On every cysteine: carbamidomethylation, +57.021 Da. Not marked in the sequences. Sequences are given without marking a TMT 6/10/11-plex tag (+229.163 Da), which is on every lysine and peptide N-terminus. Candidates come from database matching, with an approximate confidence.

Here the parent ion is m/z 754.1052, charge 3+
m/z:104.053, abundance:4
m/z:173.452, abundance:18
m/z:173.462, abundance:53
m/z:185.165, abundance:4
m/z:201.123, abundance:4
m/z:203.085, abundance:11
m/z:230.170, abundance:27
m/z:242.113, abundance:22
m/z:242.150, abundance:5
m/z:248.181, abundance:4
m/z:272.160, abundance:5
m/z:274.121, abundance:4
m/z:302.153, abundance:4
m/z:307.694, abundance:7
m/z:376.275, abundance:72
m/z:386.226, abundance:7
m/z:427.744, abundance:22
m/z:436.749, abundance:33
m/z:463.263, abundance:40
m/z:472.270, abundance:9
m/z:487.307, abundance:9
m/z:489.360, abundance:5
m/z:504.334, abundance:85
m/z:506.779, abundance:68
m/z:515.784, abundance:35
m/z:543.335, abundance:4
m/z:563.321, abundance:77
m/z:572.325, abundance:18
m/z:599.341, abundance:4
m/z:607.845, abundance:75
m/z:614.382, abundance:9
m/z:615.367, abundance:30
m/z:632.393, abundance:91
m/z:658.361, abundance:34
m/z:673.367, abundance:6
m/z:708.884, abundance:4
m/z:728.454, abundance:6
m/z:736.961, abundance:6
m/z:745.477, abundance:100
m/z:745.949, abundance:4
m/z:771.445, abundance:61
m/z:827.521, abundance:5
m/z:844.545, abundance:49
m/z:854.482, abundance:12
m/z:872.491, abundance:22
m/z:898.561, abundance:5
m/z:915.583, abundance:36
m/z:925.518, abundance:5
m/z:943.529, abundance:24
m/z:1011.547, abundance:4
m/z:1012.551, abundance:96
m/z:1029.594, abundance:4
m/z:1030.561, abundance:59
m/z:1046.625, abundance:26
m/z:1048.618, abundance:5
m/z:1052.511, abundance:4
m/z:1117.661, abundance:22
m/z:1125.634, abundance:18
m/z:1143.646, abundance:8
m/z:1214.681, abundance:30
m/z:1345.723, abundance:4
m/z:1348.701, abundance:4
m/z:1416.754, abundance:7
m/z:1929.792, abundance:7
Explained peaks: 104.053 = immonium M, 201.123 = int(SI), 203.085 = int(AM), 230.170 = tag ion, 242.150 = int(IQ), 272.160 = int(ASI), 274.121 = int(AMA), 302.153 = int(MAV), 376.275 = y1, 487.307 = y2-NH3, 504.334 = y2, 543.335 = b3, 614.382 = y3-H2O, 615.367 = y3-NH3, 632.393 = y3, 658.361 = b4, 728.454 = y4-NH3, 745.477 = y4, 771.445 = b5, 827.521 = y5-NH3, 844.545 = y5, 854.482 = b6-H2O, 872.491 = b6, 898.561 = y6-NH3, 915.583 = y6, 925.518 = b7-H2O, 943.529 = b7, 1012.551 = b8-H2O, 1029.594 = y7-NH3, 1030.561 = b8, 1046.625 = y7, 1117.661 = y8, 1125.634 = b9-H2O, 1143.646 = b9, 1214.681 = b10, 1345.723 = b11, 1416.754 = b12
Peptide call: ALEDITASIAMAVIQQK - confident, 99%
Chemical formula: C94[13C]8H176N22[15N]2O30S | Monoisotopic mass: 2259.2914 Da | Error: +1.0 ppm | Protein: Gem-associated protein 4 (GEMIN4, P57678)

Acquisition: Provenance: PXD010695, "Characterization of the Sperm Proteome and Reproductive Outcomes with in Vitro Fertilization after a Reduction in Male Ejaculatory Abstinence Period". Sample from Homo sapiens. Sample conditions: material: sperm from semen; clinical group: normal. Digestion enzyme: trypsin. Spectra were recorded on Orbitrap Fusion using HCD fragmentation.